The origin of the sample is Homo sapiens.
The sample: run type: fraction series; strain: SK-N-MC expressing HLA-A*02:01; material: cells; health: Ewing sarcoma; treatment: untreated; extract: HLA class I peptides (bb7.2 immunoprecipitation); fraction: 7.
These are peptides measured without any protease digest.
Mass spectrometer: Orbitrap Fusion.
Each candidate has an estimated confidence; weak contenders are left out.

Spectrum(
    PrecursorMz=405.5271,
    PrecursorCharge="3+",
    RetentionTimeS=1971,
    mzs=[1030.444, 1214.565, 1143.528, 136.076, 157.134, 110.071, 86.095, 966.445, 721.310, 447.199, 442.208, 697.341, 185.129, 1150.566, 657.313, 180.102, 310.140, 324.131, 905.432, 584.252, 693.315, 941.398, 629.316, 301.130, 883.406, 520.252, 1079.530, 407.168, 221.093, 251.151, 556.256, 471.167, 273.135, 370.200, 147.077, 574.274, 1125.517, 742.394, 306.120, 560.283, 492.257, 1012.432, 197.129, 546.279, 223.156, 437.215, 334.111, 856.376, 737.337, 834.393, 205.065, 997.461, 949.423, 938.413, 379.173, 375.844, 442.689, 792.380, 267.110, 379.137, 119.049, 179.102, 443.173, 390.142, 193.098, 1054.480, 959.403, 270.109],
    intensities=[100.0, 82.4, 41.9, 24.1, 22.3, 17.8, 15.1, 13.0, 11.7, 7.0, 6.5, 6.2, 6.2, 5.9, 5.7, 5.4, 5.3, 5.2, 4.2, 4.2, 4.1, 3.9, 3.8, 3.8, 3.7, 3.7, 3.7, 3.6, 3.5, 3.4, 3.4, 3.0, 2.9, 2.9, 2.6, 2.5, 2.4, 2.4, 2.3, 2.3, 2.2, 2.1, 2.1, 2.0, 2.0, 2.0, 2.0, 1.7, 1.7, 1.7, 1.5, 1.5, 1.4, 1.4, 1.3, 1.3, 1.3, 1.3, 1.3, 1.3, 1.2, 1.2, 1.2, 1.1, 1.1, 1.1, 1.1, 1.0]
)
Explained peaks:
| m/z | ion |
|---|---|
| 86.095 | imm. L/I |
| 110.071 | imm. H |
| 136.076 | imm. Y |
| 147.077 | y2 |
| 157.134 | a2 |
| 185.129 | b2 |
| 193.098 | int YG-CO |
| 205.065 | int M(ox)G |
| 221.093 | int YG |
| 223.156 | int HI-CO |
| 251.151 | int HI |
| 267.110 | int EH |
| 273.135 | int HY-CO |
| 301.130 | int HY |
| 306.120 | int GEH-H2O |
| 310.140 | y3 |
| 324.131 | int GEH |
| 437.215 | int GEHI |
| 442.208 | y8++ |
| 447.199 | y4 |
| 471.167 | int M(ox)GEH |
| 560.283 | y5 |
| 697.341 | y6 |
| 883.406 | y8 |
| 905.432 | b8 |
| 966.445 | y9-CH4SO |
| 1012.432 | y9-H2O |
| 1030.444 | y9 |
| 1079.530 | y10-CH4SO |
| 1125.517 | b10 |
| 1143.528 | y10 |
| 1214.565 | prec |
Putative peptide: ALM(ox)GEHIHYGA - 0.99
Calculated monoisotopic mass: 1213.5550 Da; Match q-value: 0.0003; From protein: Cbp/p300-interacting transactivator 2 (CITED2, Q99967); Protein positions: 50-60; Taxon: Homo sapiens; Neutral mass: 1213.559 Da